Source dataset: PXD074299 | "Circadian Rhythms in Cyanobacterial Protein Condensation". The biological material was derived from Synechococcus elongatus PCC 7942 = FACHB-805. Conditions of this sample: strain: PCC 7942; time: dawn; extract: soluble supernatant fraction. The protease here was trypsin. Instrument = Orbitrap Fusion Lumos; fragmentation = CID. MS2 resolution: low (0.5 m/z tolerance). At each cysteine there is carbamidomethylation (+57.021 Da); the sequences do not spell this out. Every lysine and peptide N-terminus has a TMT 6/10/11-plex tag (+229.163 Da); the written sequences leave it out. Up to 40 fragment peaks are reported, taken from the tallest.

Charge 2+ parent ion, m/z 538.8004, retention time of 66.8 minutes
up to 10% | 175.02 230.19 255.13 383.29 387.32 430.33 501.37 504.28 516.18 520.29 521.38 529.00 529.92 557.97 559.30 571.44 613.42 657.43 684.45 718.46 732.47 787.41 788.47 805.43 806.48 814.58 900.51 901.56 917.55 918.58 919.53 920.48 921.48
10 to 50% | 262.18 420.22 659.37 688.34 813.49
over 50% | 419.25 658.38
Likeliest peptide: EALDFPR
Confidence in the match: almost certain
Not ruled out: nothing close
Modified residues: only the fixed ones; Calculated monoisotopic mass: 1075.5865 Da; Mass error: -0.2 ppm; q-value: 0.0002; Source protein: DRTGG domain-containing protein (Synpcc7942_0863, Q31PX6); Position in protein: 373-379; Protein's organism: Synechococcus elongatus
Assignments:
175.02	y1
255.13	y2-NH3
419.25	y3
420.22	y3 isotope
430.33	b2
516.18	y4-H2O
658.38	b4
659.37	b4 isotope
718.46	y6
787.41	b5-H2O
788.47	b5-H2O isotope
805.43	b5
806.48	b5 isotope